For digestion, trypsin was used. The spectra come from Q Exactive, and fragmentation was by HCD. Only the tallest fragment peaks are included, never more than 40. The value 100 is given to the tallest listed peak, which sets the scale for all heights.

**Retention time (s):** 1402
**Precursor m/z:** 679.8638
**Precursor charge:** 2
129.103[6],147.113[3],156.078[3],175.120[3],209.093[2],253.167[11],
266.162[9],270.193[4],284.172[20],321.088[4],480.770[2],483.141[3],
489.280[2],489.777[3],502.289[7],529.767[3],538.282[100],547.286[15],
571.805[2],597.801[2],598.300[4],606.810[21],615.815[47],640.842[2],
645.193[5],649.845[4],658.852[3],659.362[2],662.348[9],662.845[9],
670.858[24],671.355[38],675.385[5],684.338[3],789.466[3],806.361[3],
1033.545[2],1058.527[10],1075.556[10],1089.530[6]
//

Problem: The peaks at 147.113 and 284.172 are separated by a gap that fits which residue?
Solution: The gap comes to 137.059. The residue that fits is histidine (H), residue mass 137.059.

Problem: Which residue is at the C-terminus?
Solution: Lysine (K)

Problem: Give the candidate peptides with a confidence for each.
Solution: LRLYEREDHK
Estimated confidence: 99%

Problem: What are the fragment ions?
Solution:
y1-18 129.103
y1 147.113
b2-17 253.167
y2-18 266.162
b2 270.193
y2 284.172
b7(2+) 480.770
b8-17(2+) 529.767
b8(2+) 538.282
b9-18(2+) 597.801
b9-17(2+) 598.300
b9(2+) 606.810
p-18(2+) 670.858
p-17(2+) 671.355
b5 675.385
y5 684.338
b8-17 1058.527
b8 1075.556
y8 1089.530

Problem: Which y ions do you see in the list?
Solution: y1, y2, y5 and y8.

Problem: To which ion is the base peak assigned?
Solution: The peak at m/z 538.282 belongs to b8(2+), i.e. the first 8 residues (LRLYERED), charge 2+.

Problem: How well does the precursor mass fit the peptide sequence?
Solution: From the calculated m/z, 679.8624, an error of +2.1 ppm follows.